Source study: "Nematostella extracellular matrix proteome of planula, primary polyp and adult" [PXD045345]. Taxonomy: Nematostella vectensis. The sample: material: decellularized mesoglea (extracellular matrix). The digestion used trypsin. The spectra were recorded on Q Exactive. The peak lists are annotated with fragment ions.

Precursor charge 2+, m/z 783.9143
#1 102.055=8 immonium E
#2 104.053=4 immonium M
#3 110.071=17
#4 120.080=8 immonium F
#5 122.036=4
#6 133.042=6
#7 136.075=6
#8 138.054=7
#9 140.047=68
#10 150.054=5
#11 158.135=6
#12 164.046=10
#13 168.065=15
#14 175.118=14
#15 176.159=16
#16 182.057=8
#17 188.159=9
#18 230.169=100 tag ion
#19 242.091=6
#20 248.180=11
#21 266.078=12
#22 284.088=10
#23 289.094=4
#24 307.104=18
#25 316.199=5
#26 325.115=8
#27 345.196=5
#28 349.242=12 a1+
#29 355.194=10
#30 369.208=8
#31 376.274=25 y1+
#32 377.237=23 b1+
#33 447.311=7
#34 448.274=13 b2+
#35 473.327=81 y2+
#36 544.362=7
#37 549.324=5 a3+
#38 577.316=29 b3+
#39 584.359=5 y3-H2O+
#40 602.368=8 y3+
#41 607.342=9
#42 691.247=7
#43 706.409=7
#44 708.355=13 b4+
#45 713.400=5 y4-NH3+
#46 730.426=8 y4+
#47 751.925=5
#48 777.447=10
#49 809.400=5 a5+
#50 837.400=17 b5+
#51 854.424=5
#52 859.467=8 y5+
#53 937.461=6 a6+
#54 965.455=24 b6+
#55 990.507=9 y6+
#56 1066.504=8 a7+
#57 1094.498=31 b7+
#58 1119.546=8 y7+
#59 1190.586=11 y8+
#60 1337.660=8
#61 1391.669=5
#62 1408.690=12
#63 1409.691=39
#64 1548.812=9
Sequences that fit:
#1 [TMT6plex]-FAEMEQEPK[TMT6plex] [0.99]
Molecular formula: C64[13C]8H113N13[15N]2O21S; Precursor mass error: -1.6 ppm; Intensity explained: 53%; Backbone bonds with an ion: 8 of 8; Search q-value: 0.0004; Protein: Uncharacterized protein (NEMVEDRAFT_v1g239942, A7RQC3); Location: 296-304